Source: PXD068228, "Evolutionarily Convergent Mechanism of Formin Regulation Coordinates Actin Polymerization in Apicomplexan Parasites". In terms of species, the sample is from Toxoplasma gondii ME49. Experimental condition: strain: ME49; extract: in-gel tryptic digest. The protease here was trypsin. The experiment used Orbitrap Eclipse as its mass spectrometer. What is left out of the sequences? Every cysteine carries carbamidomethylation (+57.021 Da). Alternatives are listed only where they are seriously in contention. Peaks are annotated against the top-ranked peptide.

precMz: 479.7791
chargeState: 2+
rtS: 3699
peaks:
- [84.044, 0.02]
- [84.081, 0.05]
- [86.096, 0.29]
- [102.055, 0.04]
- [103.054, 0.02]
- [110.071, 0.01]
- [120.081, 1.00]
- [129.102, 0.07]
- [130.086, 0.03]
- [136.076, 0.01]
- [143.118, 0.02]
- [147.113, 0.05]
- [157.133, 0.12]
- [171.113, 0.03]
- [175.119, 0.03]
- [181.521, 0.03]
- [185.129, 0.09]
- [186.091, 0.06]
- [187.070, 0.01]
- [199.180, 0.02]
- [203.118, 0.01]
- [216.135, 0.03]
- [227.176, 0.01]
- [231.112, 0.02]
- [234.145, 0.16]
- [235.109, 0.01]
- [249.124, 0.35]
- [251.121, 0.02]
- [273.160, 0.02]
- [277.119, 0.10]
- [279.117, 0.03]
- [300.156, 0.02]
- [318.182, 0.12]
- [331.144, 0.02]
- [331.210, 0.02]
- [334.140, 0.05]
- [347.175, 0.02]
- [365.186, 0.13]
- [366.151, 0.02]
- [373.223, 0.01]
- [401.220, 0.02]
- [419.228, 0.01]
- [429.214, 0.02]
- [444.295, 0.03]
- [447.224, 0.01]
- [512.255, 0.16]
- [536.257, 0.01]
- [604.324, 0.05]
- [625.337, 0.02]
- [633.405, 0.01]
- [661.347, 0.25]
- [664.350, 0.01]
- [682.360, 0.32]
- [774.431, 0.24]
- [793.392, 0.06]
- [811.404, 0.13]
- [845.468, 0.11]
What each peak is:
  86.096 immonium L/I
  157.133 a(2)
  175.119 y(1)
  185.129 b(2)
  331.144 internal LGC
  331.210 y(3)
  444.295 y(4)
  604.324 y(5)
  661.347 y(6)
  774.431 y(7)
  845.468 y(8)
ID: LALGCLGVR
Est. probability: 0.99
Mods: only the fixed ones | Chemical formula: C41H75N13O11S | Monoisotopic mass: 957.5430 Da | Intensity explained: 27% | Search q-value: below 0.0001 | Protein: HEAT repeat-containing protein 1 (TGME49_311030, A0A125YY44) | Residues whose order the peaks leave open: G7-V8
Probably mixed in: FEGIFMSK, charge 2, m/z 479.74; its peaks: y(1) 147.113, y(2) 234.145, b(2) 277.119, b(3) 334.140, y(3) 365.186, b(4) 447.224, y(4) 512.255, y(5) 625.337, y(6) 682.360, y(7) 811.404